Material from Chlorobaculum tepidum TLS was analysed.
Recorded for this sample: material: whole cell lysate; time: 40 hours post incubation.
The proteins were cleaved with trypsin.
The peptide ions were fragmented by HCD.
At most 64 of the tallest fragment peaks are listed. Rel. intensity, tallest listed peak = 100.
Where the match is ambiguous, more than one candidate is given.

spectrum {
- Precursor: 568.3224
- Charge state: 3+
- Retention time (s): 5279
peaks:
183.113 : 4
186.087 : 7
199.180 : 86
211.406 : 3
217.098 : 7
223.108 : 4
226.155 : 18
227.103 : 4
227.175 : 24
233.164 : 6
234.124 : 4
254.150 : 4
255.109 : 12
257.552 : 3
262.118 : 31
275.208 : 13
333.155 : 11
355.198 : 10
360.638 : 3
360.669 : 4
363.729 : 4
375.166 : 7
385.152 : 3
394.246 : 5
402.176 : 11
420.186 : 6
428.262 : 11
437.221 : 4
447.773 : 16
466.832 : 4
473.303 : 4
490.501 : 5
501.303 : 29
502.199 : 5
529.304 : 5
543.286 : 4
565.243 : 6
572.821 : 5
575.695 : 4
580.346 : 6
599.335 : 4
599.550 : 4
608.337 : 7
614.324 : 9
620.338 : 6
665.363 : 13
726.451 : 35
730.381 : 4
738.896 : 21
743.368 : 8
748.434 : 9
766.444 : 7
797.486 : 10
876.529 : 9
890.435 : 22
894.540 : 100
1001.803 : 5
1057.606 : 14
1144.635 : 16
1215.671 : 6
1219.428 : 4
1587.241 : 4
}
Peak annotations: {"int(NA)": 186.087, "a2": 199.180, "int(PK)": 226.155, "int(PE)": 227.103, "b2": 227.175, "int(FN-CO)": 234.124, "int(FN)": 262.118, "y2": 275.208, "int(FNA)": 333.155, "int(KPE)": 355.198, "y6^2": 363.729, "int(PAPK)": 394.246, "int(FNAS)": 420.186, "y8^2": 447.773, "y4": 501.303, "y9^2": 529.304, "y10^2": 572.821, "int(PKPEK)": 580.346, "y11-H2O^2": 599.335, "y11^2": 608.337, "int(PAPKPE)": 620.338, "y12^2": 665.363, "y6": 726.451, "y13-NH3^2": 730.381, "y13^2": 738.896, "y7": 797.486, "y8-H2O": 876.529, "y8": 894.540, "y9": 1057.606, "y10": 1144.635, "y11": 1215.671}
Proposed peptides:
- IIFNASYPAPKPEKK	99%
Modifications: none; Chemical formula: C81H127N19O21; Precursor error: -0.0 ppm; Matched intensity: 74%; Backbone bonds with an ion: 10 of 14; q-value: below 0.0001; Protein's organism: Chlorobaculum tepidum; Precursor neutral mass: 1701.945 Da; Order not shown by the fragments: P10-K11, P12-E13